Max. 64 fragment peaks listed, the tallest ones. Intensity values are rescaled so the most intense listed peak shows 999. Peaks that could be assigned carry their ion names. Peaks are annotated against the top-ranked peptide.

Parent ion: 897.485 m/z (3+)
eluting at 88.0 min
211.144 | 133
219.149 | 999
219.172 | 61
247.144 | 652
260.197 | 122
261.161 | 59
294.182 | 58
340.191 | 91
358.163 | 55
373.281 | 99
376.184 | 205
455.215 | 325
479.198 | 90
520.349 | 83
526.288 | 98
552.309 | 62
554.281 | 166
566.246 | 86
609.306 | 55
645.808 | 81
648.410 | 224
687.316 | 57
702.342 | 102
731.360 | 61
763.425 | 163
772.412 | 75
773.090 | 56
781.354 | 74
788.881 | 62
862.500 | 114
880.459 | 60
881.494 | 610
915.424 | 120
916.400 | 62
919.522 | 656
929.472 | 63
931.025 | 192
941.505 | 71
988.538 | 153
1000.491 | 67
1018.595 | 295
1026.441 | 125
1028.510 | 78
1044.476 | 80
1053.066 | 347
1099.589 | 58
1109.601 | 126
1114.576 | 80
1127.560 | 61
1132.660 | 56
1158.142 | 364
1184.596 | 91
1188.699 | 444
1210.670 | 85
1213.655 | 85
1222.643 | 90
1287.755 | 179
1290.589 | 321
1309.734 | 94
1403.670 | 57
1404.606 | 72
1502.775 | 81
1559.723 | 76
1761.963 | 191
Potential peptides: unassigned

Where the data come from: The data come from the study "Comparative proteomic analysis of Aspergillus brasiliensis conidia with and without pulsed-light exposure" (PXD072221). This sample is of Aspergillus brasiliensis CBS 101740 origin. The enzyme used for digestion was trypsin. Which instrument? Q Exactive HF.